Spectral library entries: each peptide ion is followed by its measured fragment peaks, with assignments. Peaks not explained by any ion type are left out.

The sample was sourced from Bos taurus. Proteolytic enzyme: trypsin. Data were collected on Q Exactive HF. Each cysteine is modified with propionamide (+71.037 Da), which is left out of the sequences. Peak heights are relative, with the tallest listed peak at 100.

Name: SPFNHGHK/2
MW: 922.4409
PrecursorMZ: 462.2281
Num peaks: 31
70.0657 100 imm P
84.0812 73 imm K-NH3
87.0554 11 imm N
101.1077 14 imm K
110.0714 33 imm H
120.0809 45 imm F
129.1023 64 y1-H2O
130.0863 29 y1-NH3
147.1127 46 y1
157.0972 83 a2
185.0921 45 b2
195.0874 11 internal HG
217.1336 17 internal PF-CO
245.1279 8 internal PF
266.1617 8 y2-H2O
284.1700 13 y2
314.1508 12 b3-H2O
332.1581 11 b3
341.1933 15 y3
361.6744 7 y6-NH3^2+
370.1841 13 y6^2+
410.2025 21 y7-NH3^2+
418.7116 81 y7^2+
446.1952 9 b4
453.2216 38 precursor-H2O^2+
460.2406 6 y4-H2O
478.2497 16 y4
592.2950 26 y5
722.3400 9 y6-NH3
739.3613 35 y6
777.3397 9 b7
Posterior probability: 0.99